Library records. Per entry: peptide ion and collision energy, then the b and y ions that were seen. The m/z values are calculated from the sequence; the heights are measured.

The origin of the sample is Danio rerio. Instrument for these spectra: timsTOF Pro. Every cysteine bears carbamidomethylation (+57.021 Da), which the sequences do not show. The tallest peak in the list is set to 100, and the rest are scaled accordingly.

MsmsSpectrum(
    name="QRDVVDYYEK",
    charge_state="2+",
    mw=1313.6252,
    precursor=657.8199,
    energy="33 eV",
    peak_list=[(276.155,48,"y2"),(285.167,29,"b2"),(400.194,40,"b3"),(439.219,64,"y3"),(499.262,74,"b4"),(598.331,39,"b5"),(602.282,97,"y4"),(713.358,100,"b6"),(717.309,13,"y5"),(816.377,26,"y6"),(876.421,47,"b7"),(915.446,5,"y7"),(1030.473,30,"y8"),(1039.484,32,"b8"),(1168.527,27,"b9"),(1186.574,5,"y9")]
)

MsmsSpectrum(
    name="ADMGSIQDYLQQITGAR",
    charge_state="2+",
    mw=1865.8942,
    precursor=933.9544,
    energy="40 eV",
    peak_list=[(303.178,12,"y3"),(375.133,13,"b4"),(404.225,100,"y4"),(462.165,46,"b5"),(517.309,55,"y5"),(575.249,83,"b6"),(645.368,76,"y6"),(703.308,27,"b7"),(773.426,63,"y7"),(818.335,13,"b8"),(886.510,59,"y8"),(981.398,27,"b9"),(1049.574,47,"y9"),(1094.482,26,"b10"),(1164.601,73,"y10"),(1222.541,29,"b11"),(1292.659,27,"y11"),(1405.743,62,"y12"),(1463.683,24,"b13"),(1549.797,14,"y14")]
)

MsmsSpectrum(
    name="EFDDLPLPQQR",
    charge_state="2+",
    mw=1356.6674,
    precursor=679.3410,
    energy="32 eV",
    peak_list=[(277.118,4,"b2"),(303.178,3,"y2"),(392.145,1,"b3"),(431.236,4,"y3"),(507.172,1,"b4"),(528.289,41,"y4"),(620.256,9,"b5"),(641.373,4,"y5"),(717.309,1,"b6"),(738.426,100,"y6"),(830.393,1,"b7"),(851.510,3,"y7"),(966.537,2,"y8"),(1081.564,4,"y9"),(1228.632,1,"y10")]
)

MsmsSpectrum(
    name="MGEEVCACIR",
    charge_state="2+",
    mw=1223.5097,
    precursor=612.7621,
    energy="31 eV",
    peak_list=[(288.203,10,"y2"),(318.112,10,"b3"),(447.154,18,"b4"),(448.234,30,"y3"),(519.271,41,"y4"),(546.223,9,"b5"),(679.301,100,"y5"),(706.253,6,"b6"),(777.291,9,"b7"),(778.370,35,"y6"),(907.412,30,"y7"),(1036.455,10,"y8"),(1093.476,20,"y9")]
)

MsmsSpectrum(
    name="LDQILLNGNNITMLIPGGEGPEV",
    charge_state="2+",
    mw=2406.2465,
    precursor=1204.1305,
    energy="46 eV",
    peak_list=[(344.182,70,"y3"),(357.177,59,"b3"),(401.203,100,"y4"),(470.261,14,"b4"),(530.246,31,"y5"),(644.289,30,"y7"),(696.429,36,"b6"),(741.341,96,"y8"),(854.425,34,"y9"),(867.493,16,"b8"),(967.509,50,"y10"),(1095.579,13,"b10"),(1309.711,13,"b12"),(1553.836,33,"b14"),(1666.920,13,"b15")]
)

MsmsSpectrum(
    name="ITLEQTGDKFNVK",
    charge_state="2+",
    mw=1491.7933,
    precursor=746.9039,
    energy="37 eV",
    peak_list=[(215.139,22,"b2"),(246.181,12,"y2"),(328.223,5,"b3"),(360.224,24,"y3"),(457.266,47,"b4"),(507.293,37,"y4"),(585.324,35,"b5"),(635.388,67,"y5"),(686.372,34,"b6"),(743.393,12,"b7"),(750.414,21,"y6"),(807.436,100,"y7"),(858.420,40,"b8"),(908.484,98,"y8"),(986.515,14,"b9"),(1036.542,39,"y9"),(1133.584,12,"b10"),(1165.585,40,"y10"),(1247.627,20,"b11"),(1278.669,6,"y11"),(1346.695,5,"b12")]
)

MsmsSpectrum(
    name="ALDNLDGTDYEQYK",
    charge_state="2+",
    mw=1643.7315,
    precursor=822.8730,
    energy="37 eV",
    peak_list=[(185.128,1,"b2"),(300.155,34,"b3"),(310.176,24,"y2"),(414.198,41,"b4"),(438.235,21,"y3"),(527.282,30,"b5"),(567.277,18,"y4"),(642.309,11,"b6"),(699.331,5,"b7"),(730.341,16,"y5"),(800.378,8,"b8"),(845.368,31,"y6"),(915.405,5,"b9"),(946.415,2,"y7"),(1003.437,54,"y8"),(1078.469,2,"b10"),(1118.464,100,"y9"),(1207.511,1,"b11"),(1231.548,2,"y10"),(1335.570,3,"b12"),(1345.591,5,"y11"),(1460.618,7,"y12"),(1498.633,2,"b13")]
)

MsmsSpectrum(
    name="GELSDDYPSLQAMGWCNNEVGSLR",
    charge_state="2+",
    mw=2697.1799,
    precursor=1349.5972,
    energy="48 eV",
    peak_list=[(387.187,100,"b4"),(432.257,47,"y4"),(531.325,42,"y5"),(774.410,45,"y7"),(780.305,38,"b7"),(888.453,59,"y8"),(1276.569,14,"b12"),(1291.585,22,"y11")]
)

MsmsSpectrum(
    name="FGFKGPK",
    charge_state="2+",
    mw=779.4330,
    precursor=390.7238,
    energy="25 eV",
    peak_list=[(301.187,38,"y3"),(429.282,24,"y4"),(537.282,23,"b5"),(576.350,100,"y5"),(633.372,93,"y6")]
)

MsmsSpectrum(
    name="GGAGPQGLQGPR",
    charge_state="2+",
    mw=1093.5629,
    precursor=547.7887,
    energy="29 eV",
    peak_list=[(272.172,24,"y2"),(329.193,41,"y3"),(340.162,54,"b5"),(457.252,27,"y4"),(468.220,29,"b6"),(570.336,100,"y5"),(627.357,53,"y6"),(638.326,23,"b8"),(755.416,19,"y7"),(766.384,35,"b9"),(852.469,41,"y8"),(909.490,30,"y9"),(980.527,17,"y10")]
)

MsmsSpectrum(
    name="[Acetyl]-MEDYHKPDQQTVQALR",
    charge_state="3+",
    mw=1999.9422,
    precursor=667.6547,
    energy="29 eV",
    peak_list=[(288.203,31,"y2"),(303.101,56,"b2"),(359.240,41,"y3"),(408.240,24,"y7++"),(418.128,53,"b3"),(472.270,66,"y8++"),(487.299,51,"y4"),(529.716,59,"b8++"),(578.309,40,"y10++"),(581.191,52,"b4"),(586.367,62,"y5"),(642.357,54,"y11++"),(657.775,46,"b10++"),(687.415,45,"y6"),(708.298,23,"b11++"),(710.886,38,"y12++"),(718.250,19,"b5"),(757.833,34,"b12++"),(792.418,9,"y13++"),(815.473,11,"y7"),(846.345,80,"b6"),(849.932,100,"y14++"),(914.453,48,"y15++"),(943.532,25,"y8"),(1058.425,9,"b8"),(1155.612,25,"y10")]
)

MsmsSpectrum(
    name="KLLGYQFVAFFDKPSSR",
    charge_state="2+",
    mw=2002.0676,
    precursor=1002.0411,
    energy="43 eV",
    peak_list=[(412.292,35,"b4"),(446.236,85,"y4"),(574.331,100,"y5"),(575.355,74,"b5"),(703.414,57,"b6"),(836.426,17,"y7"),(850.482,24,"b7"),(983.495,33,"y8")]
)